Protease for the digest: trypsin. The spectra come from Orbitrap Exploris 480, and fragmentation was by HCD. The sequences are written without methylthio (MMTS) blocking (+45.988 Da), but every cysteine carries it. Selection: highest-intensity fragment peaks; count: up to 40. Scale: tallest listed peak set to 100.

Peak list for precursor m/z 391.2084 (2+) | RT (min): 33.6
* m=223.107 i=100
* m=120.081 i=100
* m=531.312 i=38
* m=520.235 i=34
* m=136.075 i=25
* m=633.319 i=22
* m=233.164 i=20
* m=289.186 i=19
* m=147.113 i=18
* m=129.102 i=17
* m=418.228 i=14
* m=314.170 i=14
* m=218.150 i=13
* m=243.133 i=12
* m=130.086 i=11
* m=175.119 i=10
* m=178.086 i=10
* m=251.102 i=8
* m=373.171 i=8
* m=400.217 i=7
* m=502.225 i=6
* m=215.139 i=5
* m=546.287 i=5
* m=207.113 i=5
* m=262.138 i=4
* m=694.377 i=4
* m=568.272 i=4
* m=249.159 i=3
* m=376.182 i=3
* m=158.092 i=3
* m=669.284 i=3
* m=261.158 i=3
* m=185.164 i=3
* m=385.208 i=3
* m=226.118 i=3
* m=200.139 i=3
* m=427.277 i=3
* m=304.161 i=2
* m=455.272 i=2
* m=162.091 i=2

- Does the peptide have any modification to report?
  Modifications to report: none.

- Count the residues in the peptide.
  7 amino acid residues.

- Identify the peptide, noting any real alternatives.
  SYLEAAK [near certain]

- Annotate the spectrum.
  147.113  y1+
218.150  y2+
289.186  y3+
418.228  y4+
531.312  y5+
694.377  y6+
251.102  b2+
129.102  y1-H2O+
130.086  y1-NH3+
200.139  y2-H2O+
400.217  y4-H2O+
223.107  a2+
215.139  int. LE-CO
243.133  int. LE
314.170  int. LEA
385.208  int. LEAA
136.075  Imm-Y

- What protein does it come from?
  Uncharacterized protein (AXG93_903s1110, A0A176VZB9), residues 1156 to 1162.

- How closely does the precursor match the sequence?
  The calculated m/z comes out at 391.2082, for an error of +0.6 ppm.